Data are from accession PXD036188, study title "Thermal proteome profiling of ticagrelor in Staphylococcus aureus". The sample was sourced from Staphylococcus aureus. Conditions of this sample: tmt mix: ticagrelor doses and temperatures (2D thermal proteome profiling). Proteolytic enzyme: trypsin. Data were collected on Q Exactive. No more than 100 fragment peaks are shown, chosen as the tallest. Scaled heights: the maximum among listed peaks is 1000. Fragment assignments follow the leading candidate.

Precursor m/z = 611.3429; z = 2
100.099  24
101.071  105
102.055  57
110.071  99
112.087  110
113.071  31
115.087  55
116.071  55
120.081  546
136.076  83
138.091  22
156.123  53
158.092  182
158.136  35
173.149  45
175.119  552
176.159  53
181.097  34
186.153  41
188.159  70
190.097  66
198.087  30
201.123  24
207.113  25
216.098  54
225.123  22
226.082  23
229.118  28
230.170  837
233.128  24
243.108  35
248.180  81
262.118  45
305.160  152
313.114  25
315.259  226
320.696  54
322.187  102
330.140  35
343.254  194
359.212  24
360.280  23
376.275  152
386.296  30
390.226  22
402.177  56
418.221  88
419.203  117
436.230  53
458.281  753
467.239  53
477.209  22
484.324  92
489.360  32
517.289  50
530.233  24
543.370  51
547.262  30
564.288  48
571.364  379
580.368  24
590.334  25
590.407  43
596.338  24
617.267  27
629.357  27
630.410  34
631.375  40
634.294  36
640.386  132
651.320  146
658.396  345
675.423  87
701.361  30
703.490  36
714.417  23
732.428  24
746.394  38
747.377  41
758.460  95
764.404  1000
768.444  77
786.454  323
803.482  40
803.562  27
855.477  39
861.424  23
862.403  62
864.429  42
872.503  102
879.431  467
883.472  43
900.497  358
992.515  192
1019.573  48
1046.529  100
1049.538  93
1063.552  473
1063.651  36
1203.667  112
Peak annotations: y1 = 175.119 | y2 = 322.187 | y3 = 436.230 | y4 = 564.288 | y5 = 651.320 | y6 = 764.404 | y7 = 879.431 | b1 = 343.254 | b2 = 458.281 | b3 = 571.364 | b4 = 658.396 | b5 = 786.454 | b6 = 900.497 | y1-NH3 = 158.092 | y2-NH3 = 305.160 | y3-H2O = 418.221 | y3-NH3 = 419.203 | y4-NH3 = 547.262 | y5-NH3 = 634.294 | y6-H2O = 746.394 | y6-NH3 = 747.377 | y7-H2O = 861.424 | y7-NH3 = 862.403 | b4-H2O = 640.386 | b5-H2O = 768.444 | b6-NH3 = 883.472 | a1 = 315.259 | a3 = 543.370 | a5 = 758.460 | a6 = 872.503 | internal-SQ-H2O = 198.087 | internal-LS = 201.123 | internal-SQ = 216.098 | internal-DL = 229.118 | internal-QN = 243.108 | internal-NF = 262.118 | internal-SQN = 330.140 | internal-SQNF = 477.209 | Q immonium = 101.071 | R-NH3 immonium = 112.087 | F immonium = 120.081 | intact tag = 230.170
Candidates: {"[TMT6plex]-IDLSQNFR": "confident, 99%"}
Mods: a TMT 6/10/11-plex tag on the N-terminus
Error: -0.3 ppm
Cleavages seen: 7 of 7
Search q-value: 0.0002
Protein: ATP-dependent helicase/nuclease subunit A (addA, Q99VC3)
Position in protein: 466-473
Organism: Staphylococcus aureus
Neutral mass: 1220.671 Da
Residues whose order the peaks leave open: none